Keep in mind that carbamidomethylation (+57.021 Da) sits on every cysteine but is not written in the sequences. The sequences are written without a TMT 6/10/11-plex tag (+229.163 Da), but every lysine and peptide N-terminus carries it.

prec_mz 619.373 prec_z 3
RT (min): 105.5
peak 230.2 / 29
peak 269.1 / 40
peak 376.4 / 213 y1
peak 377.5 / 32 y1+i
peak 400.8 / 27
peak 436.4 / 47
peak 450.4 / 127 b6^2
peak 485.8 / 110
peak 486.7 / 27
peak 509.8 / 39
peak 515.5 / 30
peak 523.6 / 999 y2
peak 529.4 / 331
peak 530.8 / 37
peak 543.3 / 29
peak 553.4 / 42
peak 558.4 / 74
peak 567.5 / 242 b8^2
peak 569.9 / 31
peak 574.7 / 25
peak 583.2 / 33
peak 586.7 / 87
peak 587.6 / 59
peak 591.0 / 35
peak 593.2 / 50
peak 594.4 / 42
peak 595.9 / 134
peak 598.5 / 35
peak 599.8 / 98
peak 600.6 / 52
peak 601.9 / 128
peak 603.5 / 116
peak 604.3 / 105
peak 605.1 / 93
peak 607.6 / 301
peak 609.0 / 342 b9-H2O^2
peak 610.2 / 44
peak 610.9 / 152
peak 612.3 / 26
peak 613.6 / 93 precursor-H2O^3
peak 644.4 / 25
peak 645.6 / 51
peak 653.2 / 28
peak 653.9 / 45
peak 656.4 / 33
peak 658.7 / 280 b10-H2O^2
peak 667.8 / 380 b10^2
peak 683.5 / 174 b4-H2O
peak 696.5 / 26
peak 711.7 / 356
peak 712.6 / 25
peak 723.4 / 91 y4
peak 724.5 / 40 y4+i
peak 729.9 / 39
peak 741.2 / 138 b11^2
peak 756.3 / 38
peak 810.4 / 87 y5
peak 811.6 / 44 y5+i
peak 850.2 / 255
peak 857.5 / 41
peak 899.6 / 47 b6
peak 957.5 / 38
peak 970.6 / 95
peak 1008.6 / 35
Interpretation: DRVTVVFSTVFK (confidence 99%)
Modifications: only the fixed ones; Chemical formula: C81[13C]8H144N18[15N]2O22; Organism: Homo sapiens; Residues whose order the peaks leave open: D1-V6, T9-V10

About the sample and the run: Sample source (organism): Homo sapiens. Recorded for this sample: material: cells; health: high grade serous ovarian cancer; extract: acetyl-lysine peptide enrichment (acetylome); multiplexed conditions: cell line pairs (platinum-sensitive and resistant), carboplatin 8 h, 24 h or vehicle, plus bridge channel. The proteins had been digested by trypsin. The mass spectrometer used was Orbitrap Fusion, with CID as the fragmentation method. Fragment masses are of low resolution, good to about 0.5 m/z.